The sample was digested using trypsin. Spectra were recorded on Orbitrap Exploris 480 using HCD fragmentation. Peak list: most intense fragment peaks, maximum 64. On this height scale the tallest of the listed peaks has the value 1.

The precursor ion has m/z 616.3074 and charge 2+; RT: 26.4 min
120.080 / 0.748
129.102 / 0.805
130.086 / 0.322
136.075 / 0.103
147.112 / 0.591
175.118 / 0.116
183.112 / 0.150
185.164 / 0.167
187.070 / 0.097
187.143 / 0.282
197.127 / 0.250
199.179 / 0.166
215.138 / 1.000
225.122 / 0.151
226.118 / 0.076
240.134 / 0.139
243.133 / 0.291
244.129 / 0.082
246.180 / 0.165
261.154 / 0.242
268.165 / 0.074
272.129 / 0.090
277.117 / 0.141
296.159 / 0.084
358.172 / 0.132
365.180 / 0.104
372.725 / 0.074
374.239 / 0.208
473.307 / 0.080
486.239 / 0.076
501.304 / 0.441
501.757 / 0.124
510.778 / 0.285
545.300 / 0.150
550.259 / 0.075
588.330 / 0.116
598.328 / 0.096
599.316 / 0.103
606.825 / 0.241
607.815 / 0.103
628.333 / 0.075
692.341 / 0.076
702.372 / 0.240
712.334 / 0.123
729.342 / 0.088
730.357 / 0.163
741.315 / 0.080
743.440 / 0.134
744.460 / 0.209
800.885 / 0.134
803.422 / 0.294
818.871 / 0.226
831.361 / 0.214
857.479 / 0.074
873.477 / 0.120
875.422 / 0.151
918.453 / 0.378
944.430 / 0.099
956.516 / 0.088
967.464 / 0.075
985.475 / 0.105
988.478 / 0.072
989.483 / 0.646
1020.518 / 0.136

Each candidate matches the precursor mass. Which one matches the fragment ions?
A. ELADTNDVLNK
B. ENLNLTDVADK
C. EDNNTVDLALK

A (ELADTNDVLNK). Match counts for b and y ions: 10 for A, 1 for B and 1 for C.

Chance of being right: 90%
Identified fragments:
129.10  y_1-H2O
130.09  y_1-NH3
147.11  y_1
215.14  a_2
225.12  b_2-H2O
243.13  b_2
244.13  y_2-NH3
261.15  y_2
296.16  b_3-H2O
374.24  y_3
473.31  y_4
486.24  y_9-H2O²⁺
588.33  y_5
702.37  y_6
803.42  y_7
918.45  y_8
989.48  y_9